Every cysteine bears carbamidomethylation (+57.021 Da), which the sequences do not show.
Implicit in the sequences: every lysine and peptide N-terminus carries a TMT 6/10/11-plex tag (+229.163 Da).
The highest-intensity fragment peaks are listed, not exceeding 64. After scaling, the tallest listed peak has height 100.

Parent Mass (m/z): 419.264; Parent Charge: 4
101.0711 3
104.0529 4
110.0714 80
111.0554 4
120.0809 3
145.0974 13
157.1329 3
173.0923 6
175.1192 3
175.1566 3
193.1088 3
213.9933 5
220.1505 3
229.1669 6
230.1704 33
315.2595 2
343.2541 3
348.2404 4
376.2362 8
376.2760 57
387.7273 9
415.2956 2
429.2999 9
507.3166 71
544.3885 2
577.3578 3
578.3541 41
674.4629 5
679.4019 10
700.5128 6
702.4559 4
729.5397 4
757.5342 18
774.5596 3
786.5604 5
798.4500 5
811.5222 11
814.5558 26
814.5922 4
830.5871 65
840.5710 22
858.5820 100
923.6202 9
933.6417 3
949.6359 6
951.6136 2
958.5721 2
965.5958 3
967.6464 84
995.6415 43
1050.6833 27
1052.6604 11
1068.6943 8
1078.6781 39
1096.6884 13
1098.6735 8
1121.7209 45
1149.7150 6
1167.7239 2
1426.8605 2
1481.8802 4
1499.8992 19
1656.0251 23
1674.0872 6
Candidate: IKGTHTAMK - confident, 99%
PTMs: only the fixed ones; Elemental formula: C66[13C]12H135N16[15N]3O18S; Theoretical neutral mass: 1673.0267 Da; Explained intensity: 71%; Backbone bonds with an ion: 8 of 8; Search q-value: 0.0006; Protein: Electron transfer flavoprotein-ubiquinone oxidoreductase, mitochondrial (ETFDH, Q16134); Neutral mass: 1673.027 Da; Order taken from the database: none
Peak annotations:
ion	m/z
y1	376.28
y2	507.32
y3	578.35
y4	679.40
b1	343.25
b2	700.51
b3	757.53
b4	858.58
b5	995.64
b6	1096.69
b7	1167.72
y5-H2O	798.45
b4-H2O	840.57
b6-H2O	1078.68
b7-H2O	1149.72
a1	315.26
a3	729.54
a4	830.59
a5	967.65
a6	1068.69
int. TA-CO	145.10
int. TA	173.09
imm(M)	104.05
imm(H)	110.07
tag ion	230.17

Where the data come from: Biological source: Homo sapiens. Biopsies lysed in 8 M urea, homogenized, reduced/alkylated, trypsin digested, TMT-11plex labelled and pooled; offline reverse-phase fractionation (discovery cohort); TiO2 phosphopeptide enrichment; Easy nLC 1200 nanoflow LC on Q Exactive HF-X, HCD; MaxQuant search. Conditions of this sample: material: esophageal biopsy; multiplexed: Barrett's esophagus, paired adjacent normal and non-Barrett's control biopsies. The peptides result from digestion with trypsin. Instrument for these spectra: Q Exactive HF-X. Where isotope peaks gave a fragment's charge, it was converted to its singly charged m/z.